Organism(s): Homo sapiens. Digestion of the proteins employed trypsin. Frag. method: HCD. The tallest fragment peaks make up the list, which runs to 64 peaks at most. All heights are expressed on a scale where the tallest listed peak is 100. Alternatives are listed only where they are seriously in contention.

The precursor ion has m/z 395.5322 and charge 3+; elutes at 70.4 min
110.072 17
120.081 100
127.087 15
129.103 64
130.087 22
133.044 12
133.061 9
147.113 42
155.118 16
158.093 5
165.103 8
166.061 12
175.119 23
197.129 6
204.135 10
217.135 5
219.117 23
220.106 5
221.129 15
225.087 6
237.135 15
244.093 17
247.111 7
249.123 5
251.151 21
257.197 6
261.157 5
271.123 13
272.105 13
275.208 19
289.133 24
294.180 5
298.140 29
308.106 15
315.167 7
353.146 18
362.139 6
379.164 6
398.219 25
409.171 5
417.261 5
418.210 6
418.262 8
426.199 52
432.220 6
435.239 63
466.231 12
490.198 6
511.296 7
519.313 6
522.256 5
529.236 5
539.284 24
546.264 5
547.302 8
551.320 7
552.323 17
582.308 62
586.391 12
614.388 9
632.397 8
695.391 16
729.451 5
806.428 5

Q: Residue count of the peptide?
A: The peptide has 9 residues.

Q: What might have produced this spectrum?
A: M(ox)VDQLFC(cam)KK
Confidence: 99%

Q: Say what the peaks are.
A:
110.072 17 n/a
120.081 100 F immonium
127.087 15 n/a
129.103 64 y1-H2O
130.087 22 y1-NH3
133.044 12 C(cam) immonium
133.061 9 n/a
147.113 42 y1
155.118 16 n/a
158.093 5 n/a
165.103 8 n/a
166.061 12 n/a
175.119 23 n/a
197.129 6 n/a
204.135 10 n/a
217.135 5 n/a
219.117 23 a2
220.106 5 n/a
221.129 15 n/a
225.087 6 n/a
237.135 15 n/a
244.093 17 n/a
247.111 7 b2
249.123 5 n/a
251.151 21 n/a
257.197 6 y2-H2O
261.157 5 n/a
271.123 13 n/a
272.105 13 n/a
275.208 19 y2
289.133 24 n/a
294.180 5 n/a
298.140 29 b3-CH4SO
308.106 15 n/a
315.167 7 n/a
353.146 18 n/a
362.139 6 b3
379.164 6 n/a
398.219 25 n/a
409.171 5 n/a
417.261 5 n/a
418.210 6 y3-NH3
418.262 8 n/a
426.199 52 b4-CH4SO
432.220 6 n/a
435.239 63 y3
466.231 12 n/a
490.198 6 b4
511.296 7 n/a
519.313 6 n/a
522.256 5 n/a
529.236 5 n/a
539.284 24 b5-CH4SO
546.264 5 n/a
547.302 8 n/a
551.320 7 n/a
552.323 17 n/a
582.308 62 y4
586.391 12 n/a
614.388 9 n/a
632.397 8 n/a
695.391 16 y5
729.451 5 n/a
806.428 5 y6-NH3

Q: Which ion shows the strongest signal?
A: m/z 120.081 represents F immonium, namely the immonium ion of phenylalanine.

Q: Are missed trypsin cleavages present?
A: The peptide has 1, after K8.